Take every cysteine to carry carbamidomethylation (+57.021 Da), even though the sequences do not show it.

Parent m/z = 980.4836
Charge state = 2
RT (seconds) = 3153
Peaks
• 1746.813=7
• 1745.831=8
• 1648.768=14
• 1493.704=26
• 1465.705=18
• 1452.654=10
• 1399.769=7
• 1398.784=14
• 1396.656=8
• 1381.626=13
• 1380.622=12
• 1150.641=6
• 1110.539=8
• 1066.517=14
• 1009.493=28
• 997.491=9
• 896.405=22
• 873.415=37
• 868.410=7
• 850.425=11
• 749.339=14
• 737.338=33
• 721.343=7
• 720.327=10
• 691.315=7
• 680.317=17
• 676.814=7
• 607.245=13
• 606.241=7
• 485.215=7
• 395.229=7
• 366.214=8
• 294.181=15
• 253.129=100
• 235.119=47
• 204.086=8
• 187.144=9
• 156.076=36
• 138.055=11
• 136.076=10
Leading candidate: ITPPVTCGHFIGPGCLPH, 99%
Formula: C88H134N24O23S2
Calculated monoisotopic mass: 1958.9495 Da
Mass error: +1.6 ppm
Explained intensity: 57%
Bond coverage: 10 of 17
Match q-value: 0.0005
Species: Ovis aries
Precursor neutral mass: 1958.953 Da
Residues whose order the peaks leave open: I1-T2, P4-V5, T6-H9, P13-C15
Labelled peaks: y1 at 156.08, a2 at 187.14, y2-H2O at 235.12, y2 at 253.13, b3-H2O at 294.18, y3 at 366.21, int TPPV at 395.23, y6 at 680.32, y7 at 737.34, y8 at 850.43, y16^2+ at 873.42, y9 at 997.49, b10 at 1110.54, y13 at 1452.65, y15 at 1648.77, y16 at 1745.83

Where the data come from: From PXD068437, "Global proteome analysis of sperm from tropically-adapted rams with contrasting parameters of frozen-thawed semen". In terms of species, the sample is from Ovis aries. Experimental condition: strain: hair sheep. For digestion, trypsin was used. The data come from Q Exactive Plus.